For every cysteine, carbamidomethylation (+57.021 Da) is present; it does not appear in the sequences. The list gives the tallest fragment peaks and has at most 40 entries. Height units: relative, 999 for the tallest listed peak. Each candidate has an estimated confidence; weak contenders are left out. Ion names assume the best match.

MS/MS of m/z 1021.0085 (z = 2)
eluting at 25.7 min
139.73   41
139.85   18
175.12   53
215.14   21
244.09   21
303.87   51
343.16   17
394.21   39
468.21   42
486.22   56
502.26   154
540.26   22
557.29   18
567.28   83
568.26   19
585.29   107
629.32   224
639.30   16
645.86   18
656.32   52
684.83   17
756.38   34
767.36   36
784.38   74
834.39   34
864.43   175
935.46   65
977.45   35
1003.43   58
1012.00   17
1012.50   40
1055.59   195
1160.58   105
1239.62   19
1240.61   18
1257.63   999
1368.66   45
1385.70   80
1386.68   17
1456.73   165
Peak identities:
175.12  y1 +R
502.26  y4 +PTE
864.43  y7 +PHQ
935.46  y8 +A
1160.58  y10 +PQ
1257.63  y11 +P
629.32  y11 2+
1385.70  y12 +Q
1456.73  y13 +A
486.22  b4
585.29  b5 +V
656.32  b6 +A
784.38  b7 +Q
1239.62  y11-H2O
1240.61  y11-NH3
1368.66  y12-NH3
684.83  y12-NH3 2+
468.21  b4-H2O
567.28  b5-H2O
568.26  b5-NH3
639.30  b6-NH3
767.36  b7-NH3
215.14  a2
557.29  a5
1012.00  p-H2O 2+
1012.50  p-NH3 2+
244.09  internal-EN
343.16  internal-ENV
394.21  internal-AQPP
Suggested sequence: ELENVAQPPQAPHQPTER
Estimated confidence: 99%
Also possible: -
Modifications: none; Precursor error: -0.0 ppm; Explained intensity: 84%; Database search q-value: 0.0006; From protein: Supervillin (SVIL, O95425); Location: 492-509; Organism: Homo sapiens; Stretches of unproven order: E1-N4, P9-Q10, P12-Q14, P15-E17

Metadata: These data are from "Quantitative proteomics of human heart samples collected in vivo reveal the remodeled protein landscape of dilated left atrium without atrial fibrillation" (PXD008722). Species sampled: Homo sapiens. Sample details: material: right atrium biopsy; clinical group: mitral valve regurgitation; fraction: 7. Cleavage enzyme: trypsin. Instrument = Q Exactive; fragmentation = HCD.